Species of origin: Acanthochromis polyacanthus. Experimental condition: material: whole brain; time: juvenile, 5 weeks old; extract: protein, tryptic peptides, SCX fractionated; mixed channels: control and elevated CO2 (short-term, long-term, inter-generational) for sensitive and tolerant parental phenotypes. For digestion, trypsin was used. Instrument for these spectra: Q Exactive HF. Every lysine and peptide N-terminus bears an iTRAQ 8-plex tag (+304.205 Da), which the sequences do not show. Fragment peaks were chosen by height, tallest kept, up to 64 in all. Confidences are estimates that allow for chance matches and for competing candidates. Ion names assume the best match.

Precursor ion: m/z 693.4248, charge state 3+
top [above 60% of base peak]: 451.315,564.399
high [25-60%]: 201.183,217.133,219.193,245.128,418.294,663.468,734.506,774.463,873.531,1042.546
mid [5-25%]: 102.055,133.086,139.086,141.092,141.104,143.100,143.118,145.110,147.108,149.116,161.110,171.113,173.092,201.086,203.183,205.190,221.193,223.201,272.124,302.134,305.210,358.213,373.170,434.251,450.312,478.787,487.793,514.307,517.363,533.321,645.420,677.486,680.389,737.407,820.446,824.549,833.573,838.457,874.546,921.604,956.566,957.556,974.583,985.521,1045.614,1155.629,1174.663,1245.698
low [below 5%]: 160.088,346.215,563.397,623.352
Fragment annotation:
451.315 y1
564.399 y2
663.468 y3
734.506 y4
833.573 y5
418.294 b1
517.363 b2
645.420 b3
774.463 b4
873.531 b5
974.583 b6
1045.614 b7
1174.663 b8
1245.698 b9
956.566 b6-H2O
957.556 b6-NH3
143.118 int. AV-CO
171.113 int. AV
173.092 int. TA
201.086 int. AE
272.124 int. AEA
302.134 int. TAE
373.170 int. TAEA
102.055 imm E
305.210 whole tag
Best match: IVQEVTAEAVAVLK
Conf.: 99%
Alternative assignments: none
Mods: only the fixed ones
Elemental formula: C80[13C]14H164N22[15N]2O27
Explained intensity: 53%
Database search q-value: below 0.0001
Order not shown by the fragments: none